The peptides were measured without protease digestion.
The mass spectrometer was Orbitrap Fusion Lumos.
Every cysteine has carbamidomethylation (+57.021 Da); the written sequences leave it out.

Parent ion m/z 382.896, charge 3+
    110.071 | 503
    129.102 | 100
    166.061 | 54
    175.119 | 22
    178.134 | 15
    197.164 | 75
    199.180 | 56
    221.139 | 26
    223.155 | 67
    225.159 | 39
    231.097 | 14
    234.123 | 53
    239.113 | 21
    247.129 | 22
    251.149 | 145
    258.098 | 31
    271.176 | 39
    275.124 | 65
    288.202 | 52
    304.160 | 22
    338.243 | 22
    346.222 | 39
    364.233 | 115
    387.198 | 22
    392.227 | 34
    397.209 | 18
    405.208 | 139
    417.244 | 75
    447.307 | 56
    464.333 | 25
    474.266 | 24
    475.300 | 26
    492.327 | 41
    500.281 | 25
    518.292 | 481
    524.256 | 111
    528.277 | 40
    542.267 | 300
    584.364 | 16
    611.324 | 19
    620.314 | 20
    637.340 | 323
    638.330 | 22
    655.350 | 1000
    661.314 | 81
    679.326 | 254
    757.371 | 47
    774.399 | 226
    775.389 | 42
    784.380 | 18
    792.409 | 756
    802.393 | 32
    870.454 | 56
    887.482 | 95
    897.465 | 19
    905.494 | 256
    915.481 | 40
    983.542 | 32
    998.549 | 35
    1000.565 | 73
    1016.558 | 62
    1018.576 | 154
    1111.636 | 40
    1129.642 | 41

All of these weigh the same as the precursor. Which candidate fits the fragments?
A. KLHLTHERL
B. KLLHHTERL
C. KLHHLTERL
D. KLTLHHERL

Best fit: B

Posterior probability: 99%
Ions assigned: [(655.350, "y5"), (792.409, "y6"), (110.071, "Imm-H"), (518.292, "y4"), (637.340, "y5-H2O"), (905.494, "y7"), (774.399, "y6-H2O"), (1018.576, "y8"), (251.149, "internal LH"), (364.233, "internal LLH"), (524.256, "internal HTER"), (887.482, "y7-H2O"), (417.244, "y3"), (1000.565, "y8-H2O"), (223.155, "internal LH-CO"), (275.124, "internal HH"), (288.202, "y2"), (775.389, "y6-NH3"), (492.327, "b4"), (225.159, "b2-NH3"), (271.176, "y2-NH3"), (998.549, "b8-NH3"), (475.300, "b4-NH3"), (500.281, "y4-H2O"), (464.333, "a4"), (387.198, "internal TER"), (247.129, "internal HH-CO"), (638.330, "y5-NH3"), (338.243, "b3-NH3"), (239.113, "internal HT"), (231.097, "internal TE")]